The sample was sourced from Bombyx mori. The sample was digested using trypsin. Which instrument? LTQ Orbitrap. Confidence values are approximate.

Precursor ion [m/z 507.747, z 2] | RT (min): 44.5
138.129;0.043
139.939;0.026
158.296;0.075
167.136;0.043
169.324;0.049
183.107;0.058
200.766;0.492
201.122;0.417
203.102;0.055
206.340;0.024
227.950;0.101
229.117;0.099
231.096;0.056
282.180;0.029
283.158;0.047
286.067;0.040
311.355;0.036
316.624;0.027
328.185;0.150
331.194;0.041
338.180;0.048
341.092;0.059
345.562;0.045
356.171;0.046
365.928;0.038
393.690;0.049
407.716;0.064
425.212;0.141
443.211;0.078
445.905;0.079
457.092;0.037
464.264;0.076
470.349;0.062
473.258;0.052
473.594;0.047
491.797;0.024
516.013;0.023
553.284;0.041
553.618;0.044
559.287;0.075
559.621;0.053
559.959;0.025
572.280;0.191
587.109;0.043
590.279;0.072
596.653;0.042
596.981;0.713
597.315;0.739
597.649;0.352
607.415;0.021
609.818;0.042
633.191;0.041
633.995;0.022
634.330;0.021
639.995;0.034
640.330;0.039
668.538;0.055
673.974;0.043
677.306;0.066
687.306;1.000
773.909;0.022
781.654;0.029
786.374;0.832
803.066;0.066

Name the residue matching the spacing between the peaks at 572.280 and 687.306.
Measured gap 115.026 versus residue mass 115.027: a match to aspartate (D).

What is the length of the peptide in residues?
8 residues long.

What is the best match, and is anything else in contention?
N[Deamidated]LVDFSYR
Probability: 95%

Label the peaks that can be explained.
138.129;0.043 [none]
139.939;0.026 [none]
158.296;0.075 [none]
167.136;0.043 [none]
169.324;0.049 [none]
183.107;0.058 [none]
200.766;0.492 [none]
201.122;0.417 [a2]
203.102;0.055 [none]
206.340;0.024 [none]
227.950;0.101 [none]
229.117;0.099 [b2]
231.096;0.056 [none]
282.180;0.029 [none]
283.158;0.047 [none]
286.067;0.040 [none]
311.355;0.036 [none]
316.624;0.027 [none]
328.185;0.150 [b3]
331.194;0.041 [none]
338.180;0.048 [y2]
341.092;0.059 [none]
345.562;0.045 [none]
356.171;0.046 [none]
365.928;0.038 [none]
393.690;0.049 [y6++]
407.716;0.064 [none]
425.212;0.141 [y3]
443.211;0.078 [b4]
445.905;0.079 [none]
457.092;0.037 [none]
464.264;0.076 [none]
470.349;0.062 [none]
473.258;0.052 [none]
473.594;0.047 [none]
491.797;0.024 [none]
516.013;0.023 [none]
553.284;0.041 [none]
553.618;0.044 [none]
559.287;0.075 [none]
559.621;0.053 [none]
559.959;0.025 [none]
572.280;0.191 [y4]
587.109;0.043 [none]
590.279;0.072 [b5]
596.653;0.042 [none]
596.981;0.713 [none]
597.315;0.739 [none]
597.649;0.352 [none]
607.415;0.021 [none]
609.818;0.042 [none]
633.191;0.041 [none]
633.995;0.022 [none]
634.330;0.021 [none]
639.995;0.034 [none]
640.330;0.039 [none]
668.538;0.055 [none]
673.974;0.043 [none]
677.306;0.066 [b6]
687.306;1.000 [y5]
773.909;0.022 [none]
781.654;0.029 [none]
786.374;0.832 [y6]
803.066;0.066 [none]

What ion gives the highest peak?
m/z 687.306 represents y5, namely the last 5 residues (DFSYR), charge 1+.

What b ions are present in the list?
b2, b3, b4, b5 and b6.